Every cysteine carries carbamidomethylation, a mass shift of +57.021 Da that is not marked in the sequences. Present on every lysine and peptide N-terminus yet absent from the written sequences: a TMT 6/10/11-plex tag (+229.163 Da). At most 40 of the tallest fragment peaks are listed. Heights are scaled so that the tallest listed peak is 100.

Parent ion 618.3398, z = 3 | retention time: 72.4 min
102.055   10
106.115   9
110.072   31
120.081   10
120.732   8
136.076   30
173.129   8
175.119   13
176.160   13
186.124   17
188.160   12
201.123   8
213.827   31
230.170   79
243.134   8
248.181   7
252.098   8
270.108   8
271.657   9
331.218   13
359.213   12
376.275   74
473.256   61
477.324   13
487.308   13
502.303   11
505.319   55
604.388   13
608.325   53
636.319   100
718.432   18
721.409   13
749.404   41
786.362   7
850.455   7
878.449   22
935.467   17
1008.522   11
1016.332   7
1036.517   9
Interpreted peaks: {"376.275": "y1", "505.319": "y2", "604.388": "y3", "718.432": "y4", "359.213": "b1", "473.256": "b2", "636.319": "b3", "749.404": "b4", "878.449": "b5", "935.467": "b6", "1036.517": "b7", "487.308": "y2-H2O", "331.218": "a1", "608.325": "a3", "721.409": "a4", "850.455": "a5", "1008.522": "a7", "173.129": "TV-CO internal", "201.123": "TV internal", "243.134": "LE internal", "102.055": "imm(E)", "136.076": "imm(Y)", "230.170": "cleaved tag"}
Best hit: ENYLEGTVNVEK, 0.99
Modified residues: only the fixed ones
Elemental formula: C76[13C]8H135N17[15N]2O27
Error: -0.4 ppm
Intensity explained: 76%
Neutral mass: 1851.998 Da
Order not fixed by the main ion series: none

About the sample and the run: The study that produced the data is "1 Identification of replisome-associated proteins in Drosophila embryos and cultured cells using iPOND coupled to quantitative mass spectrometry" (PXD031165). Biological source: Drosophila melanogaster. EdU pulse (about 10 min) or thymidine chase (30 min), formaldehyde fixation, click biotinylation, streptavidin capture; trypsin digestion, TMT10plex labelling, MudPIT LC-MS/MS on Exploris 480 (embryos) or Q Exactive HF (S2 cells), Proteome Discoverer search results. Conditions of this sample: material: whole embryos; time: 3-5 h after egg laying (post-MZT); extract: iPOND streptavidin pull-down of EdU-labelled nascent chromatin; multiplexed conditions: EdU pulse and thymidine chase replicates. The protease here was trypsin. Fragmentation | HCD.